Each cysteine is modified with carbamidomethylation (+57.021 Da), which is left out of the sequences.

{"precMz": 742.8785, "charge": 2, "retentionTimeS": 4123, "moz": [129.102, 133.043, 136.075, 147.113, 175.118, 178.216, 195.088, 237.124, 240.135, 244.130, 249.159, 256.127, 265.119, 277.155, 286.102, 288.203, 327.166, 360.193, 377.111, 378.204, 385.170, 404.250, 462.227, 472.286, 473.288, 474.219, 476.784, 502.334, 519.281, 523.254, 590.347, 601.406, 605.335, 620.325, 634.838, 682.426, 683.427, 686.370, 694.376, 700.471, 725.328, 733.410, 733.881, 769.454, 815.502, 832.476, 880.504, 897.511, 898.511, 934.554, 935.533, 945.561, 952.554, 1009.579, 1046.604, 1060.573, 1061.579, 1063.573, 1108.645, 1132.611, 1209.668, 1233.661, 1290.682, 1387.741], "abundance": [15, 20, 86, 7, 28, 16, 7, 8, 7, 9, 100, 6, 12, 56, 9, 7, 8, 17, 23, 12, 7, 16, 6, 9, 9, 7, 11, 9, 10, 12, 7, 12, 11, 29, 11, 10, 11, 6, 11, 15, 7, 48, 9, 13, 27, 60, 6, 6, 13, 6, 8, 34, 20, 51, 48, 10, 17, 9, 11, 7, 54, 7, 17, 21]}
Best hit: TDCVGHDVVTLLR
Match probability: 99%
Also possible: n/a
Modified residues: only the fixed ones | Formula: C62H105N19O21S | Calculated monoisotopic mass: 1483.7453 Da | Precursor mass error: -1.9 ppm | Explained intensity: 23% | Protein: Hexokinase-1 (HK1, P19367) | Position in protein: 626-638 | Measured neutral mass: 1483.742 Da | Termini: one end was not made by the enzyme | Order not shown by the fragments: T1-D2, T10-L11
Peaks accounted for:
1009.58	y9
175.12	y1
815.50	y7
377.11	b3
952.55	y8
133.04	Imm-C(cam)
700.47	y6
601.41	y5
1108.65	y10
634.84	y11++
476.78	y8++
733.88	precursor-H2O++
502.33	y4
935.53	y8-NH3
288.20	y2
934.55	y8-H2O

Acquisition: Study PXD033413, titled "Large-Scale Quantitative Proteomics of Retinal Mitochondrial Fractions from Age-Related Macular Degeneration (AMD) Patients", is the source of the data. Source organism: Homo sapiens. Sample conditions: material: retinal pigment epithelium, organelle-enriched fraction; clinical group: early AMD (Minnesota Grading System stage 2). The digesting enzyme was trypsin. Data acquired on Orbitrap Fusion Lumos.